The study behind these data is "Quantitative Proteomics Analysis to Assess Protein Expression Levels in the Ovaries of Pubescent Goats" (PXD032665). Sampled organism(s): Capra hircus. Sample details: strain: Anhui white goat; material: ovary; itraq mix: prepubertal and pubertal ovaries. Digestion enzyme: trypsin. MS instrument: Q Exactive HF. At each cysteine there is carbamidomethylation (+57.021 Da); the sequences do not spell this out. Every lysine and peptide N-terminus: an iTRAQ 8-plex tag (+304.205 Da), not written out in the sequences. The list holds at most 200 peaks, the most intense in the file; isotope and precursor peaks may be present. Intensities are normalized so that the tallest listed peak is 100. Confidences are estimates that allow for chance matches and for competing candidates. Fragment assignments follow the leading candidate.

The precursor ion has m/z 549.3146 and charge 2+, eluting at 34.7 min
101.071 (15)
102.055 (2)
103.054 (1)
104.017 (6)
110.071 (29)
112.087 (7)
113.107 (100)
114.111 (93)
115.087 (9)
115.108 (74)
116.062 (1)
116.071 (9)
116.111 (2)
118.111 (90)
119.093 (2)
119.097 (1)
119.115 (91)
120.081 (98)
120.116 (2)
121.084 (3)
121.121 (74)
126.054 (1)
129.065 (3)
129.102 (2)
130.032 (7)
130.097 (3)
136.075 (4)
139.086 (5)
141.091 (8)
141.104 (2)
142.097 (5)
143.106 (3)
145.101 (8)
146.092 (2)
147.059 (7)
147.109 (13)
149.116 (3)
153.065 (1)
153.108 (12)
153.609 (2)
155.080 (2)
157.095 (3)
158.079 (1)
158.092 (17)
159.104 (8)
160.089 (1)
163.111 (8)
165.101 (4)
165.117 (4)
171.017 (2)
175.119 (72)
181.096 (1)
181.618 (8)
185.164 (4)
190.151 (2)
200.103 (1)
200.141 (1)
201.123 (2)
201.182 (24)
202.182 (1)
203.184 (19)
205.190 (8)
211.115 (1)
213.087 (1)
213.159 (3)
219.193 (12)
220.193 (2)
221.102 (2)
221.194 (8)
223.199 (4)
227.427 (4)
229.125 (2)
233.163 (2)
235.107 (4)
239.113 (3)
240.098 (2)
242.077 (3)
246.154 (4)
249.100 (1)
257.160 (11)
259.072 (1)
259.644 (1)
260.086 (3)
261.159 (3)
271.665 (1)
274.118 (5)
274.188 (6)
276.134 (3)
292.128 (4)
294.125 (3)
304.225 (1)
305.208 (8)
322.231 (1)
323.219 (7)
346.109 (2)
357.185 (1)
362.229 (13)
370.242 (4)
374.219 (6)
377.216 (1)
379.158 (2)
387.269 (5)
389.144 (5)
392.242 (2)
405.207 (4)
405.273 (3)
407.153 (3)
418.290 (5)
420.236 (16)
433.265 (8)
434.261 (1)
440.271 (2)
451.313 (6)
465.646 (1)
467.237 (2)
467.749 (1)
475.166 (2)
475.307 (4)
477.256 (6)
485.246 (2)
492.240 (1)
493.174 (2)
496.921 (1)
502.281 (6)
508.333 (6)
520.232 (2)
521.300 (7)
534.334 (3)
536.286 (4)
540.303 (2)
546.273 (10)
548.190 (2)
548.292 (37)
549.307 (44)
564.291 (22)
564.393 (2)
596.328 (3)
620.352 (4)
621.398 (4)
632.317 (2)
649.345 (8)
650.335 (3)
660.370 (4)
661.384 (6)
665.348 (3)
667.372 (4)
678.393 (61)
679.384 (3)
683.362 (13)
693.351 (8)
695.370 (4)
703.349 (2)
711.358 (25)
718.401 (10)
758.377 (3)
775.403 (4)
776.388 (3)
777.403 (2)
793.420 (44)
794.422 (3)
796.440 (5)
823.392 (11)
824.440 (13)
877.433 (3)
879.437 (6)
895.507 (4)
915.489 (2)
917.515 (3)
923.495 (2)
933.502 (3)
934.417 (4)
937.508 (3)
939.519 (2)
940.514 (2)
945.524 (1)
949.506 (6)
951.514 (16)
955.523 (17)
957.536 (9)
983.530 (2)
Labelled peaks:
112.087  Imm-R-NH3
113.107  reporter
114.111  reporter
115.108  reporter
116.111  reporter
118.111  reporter
119.115  reporter
120.116  reporter
121.121  reporter
158.092  y(1)-NH3
175.119  y(1)
257.160  y(2)-NH3
274.118  internal GSF-H2O
274.188  y(2)
292.128  internal GSF
305.208  intact tag
370.242  y(3)-NH3
387.269  y(3)
392.242  a(1)
420.236  b(1)
477.256  b(2)
534.334  y(4)
536.286  a(3)
540.303  prec-H2O++
546.273  b(3)-H2O
564.291  b(3)
660.370  y(6)-H2O
678.393  y(6)
683.362  a(4)
693.351  b(4)-H2O
711.358  b(4)
824.440  b(5)
923.495  b(6)
Assignment: DGSFLVR (tentative); alternatively DGSFIVR (tentative)
The I/L forms fit the peaks equally well.